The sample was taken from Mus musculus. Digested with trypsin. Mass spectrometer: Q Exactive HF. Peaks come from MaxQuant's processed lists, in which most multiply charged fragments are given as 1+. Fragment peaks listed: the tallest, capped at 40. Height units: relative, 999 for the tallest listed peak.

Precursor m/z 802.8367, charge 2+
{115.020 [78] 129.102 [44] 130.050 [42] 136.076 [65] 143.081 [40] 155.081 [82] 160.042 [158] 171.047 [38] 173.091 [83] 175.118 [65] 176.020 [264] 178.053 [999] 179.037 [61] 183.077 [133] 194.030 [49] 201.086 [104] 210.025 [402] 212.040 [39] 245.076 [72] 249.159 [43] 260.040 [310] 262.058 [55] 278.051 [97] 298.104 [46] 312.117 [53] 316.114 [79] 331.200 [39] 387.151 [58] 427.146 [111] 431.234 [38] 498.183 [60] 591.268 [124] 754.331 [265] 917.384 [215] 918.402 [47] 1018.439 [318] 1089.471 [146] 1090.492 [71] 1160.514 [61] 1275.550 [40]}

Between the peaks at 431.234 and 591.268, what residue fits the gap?
Peak-to-peak difference 160.034; matches cysteine (C) with carbamidomethylation, residue mass 160.031.

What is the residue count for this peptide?
The peptide is 13 residues long.

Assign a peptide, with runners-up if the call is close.
EAEDAATYYC[+57.0215]QQR
How sure: 99%
Lower-ranked matches: none found

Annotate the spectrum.
mz,ion
175.118,y1 +R
431.234,y3 +QQ
591.268,y4 +C[+57.0215]
754.331,y5 +Y
917.384,y6 +Y
1018.439,y7 +T
1089.471,y8 +A
1160.514,y9 +A
1275.550,y10 +D
201.086,b2 +EA
183.077,b2-H2O
312.117,b3-H2O
427.146,b4-H2O
498.183,b5-H2O
173.091,a2
298.104,int. AED-H2O
316.114,int. AED
387.151,int. AEDA
136.076,Imm-Y

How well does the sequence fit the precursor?
Using the theoretical m/z of 802.8359, one obtains an error of +1.0 ppm.

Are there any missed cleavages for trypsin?
It has none.

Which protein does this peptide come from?
Anti-dectin-1 15E2 light chain (A0A097PUD0), residues 100 to 112 (shared; other genes: 2).